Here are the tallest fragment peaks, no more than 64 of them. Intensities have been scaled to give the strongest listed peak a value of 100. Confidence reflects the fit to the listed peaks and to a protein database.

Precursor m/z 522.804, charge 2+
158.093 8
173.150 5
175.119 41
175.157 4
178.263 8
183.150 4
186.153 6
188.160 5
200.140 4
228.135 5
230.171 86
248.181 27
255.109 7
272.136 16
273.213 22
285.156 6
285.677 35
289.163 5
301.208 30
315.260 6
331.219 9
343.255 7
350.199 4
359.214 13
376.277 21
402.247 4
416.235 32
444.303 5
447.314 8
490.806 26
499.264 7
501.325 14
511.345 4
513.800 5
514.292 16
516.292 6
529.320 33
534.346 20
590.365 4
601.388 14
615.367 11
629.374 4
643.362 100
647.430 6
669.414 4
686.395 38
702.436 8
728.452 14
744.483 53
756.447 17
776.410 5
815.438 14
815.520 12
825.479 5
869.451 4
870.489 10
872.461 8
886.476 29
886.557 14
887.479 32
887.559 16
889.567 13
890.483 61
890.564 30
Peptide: (tmt)-EGININR (firm)
Mods: a TMT 6/10/11-plex tag on the N-terminus
Bonds covered: 6 of 6
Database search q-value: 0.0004
Measured neutral mass: 1043.593 Da
Order not fixed by the main ion series: none
Peak annotations:
158.093 8 y1-NH3
173.150 5 ?
175.119 41 y1
175.157 4 ?
178.263 8 ?
183.150 4 ?
186.153 6 ?
188.160 5 ?
200.140 4 ?
228.135 5 ?
230.171 86 cleaved tag
248.181 27 ?
255.109 7 ?
272.136 16 y2-NH3
273.213 22 ?
285.156 6 int(GIN)
285.677 35 ?
289.163 5 y2
301.208 30 ?
315.260 6 ?
331.219 9 a1
343.255 7 ?
350.199 4 ?
359.214 13 b1
376.277 21 ?
402.247 4 y3
416.235 32 b2
444.303 5 ?
447.314 8 ?
490.806 26 ?
499.264 7 y4-NH3
501.325 14 a3
511.345 4 ?
513.800 5 p-H2O++
514.292 16 p-NH3++
516.292 6 y4
529.320 33 b3
534.346 20 ?
590.365 4 ?
601.388 14 ?
615.367 11 a4
629.374 4 y5
643.362 100 b4
647.430 6 ?
669.414 4 ?
686.395 38 y6
702.436 8 ?
728.452 14 a5
744.483 53 ?
756.447 17 b5
776.410 5 ?
815.438 14 ?
815.520 12 ?
825.479 5 ?
869.451 4 ?
870.489 10 b6
872.461 8 ?
886.476 29 ?
886.557 14 ?
887.479 32 ?
887.559 16 ?
889.567 13 ?
890.483 61 ?
890.564 30 ?

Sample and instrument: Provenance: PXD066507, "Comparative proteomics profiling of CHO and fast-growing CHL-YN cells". Organism of origin: Cricetulus griseus. Sample conditions: tmt channels: CHO-K1-IgG cells, CHL-YN-IgG cells, lung tissue (triplicates); fraction: 24. The digest was prepared with trypsin. MS2 spectra: HCD, acquired on Orbitrap Fusion Lumos.